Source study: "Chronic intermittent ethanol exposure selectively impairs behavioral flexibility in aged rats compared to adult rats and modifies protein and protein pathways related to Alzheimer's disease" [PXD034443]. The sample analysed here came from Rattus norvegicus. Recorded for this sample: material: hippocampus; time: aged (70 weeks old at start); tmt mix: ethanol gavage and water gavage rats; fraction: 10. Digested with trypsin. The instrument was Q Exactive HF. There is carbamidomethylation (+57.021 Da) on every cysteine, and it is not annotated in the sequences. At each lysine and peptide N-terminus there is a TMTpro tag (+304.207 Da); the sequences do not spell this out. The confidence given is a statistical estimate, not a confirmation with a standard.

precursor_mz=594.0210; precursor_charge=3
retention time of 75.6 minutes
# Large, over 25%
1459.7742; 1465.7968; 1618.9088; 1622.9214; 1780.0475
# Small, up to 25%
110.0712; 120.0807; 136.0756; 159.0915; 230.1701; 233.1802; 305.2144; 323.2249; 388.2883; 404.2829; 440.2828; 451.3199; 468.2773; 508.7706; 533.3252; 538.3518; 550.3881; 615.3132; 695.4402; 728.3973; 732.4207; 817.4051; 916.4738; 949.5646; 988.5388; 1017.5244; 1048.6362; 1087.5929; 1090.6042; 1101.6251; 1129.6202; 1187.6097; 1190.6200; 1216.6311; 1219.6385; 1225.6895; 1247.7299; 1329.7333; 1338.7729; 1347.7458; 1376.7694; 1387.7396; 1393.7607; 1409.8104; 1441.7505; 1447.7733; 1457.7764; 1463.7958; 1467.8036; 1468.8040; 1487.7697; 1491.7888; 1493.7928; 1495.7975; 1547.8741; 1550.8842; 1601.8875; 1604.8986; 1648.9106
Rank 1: no peptide assigned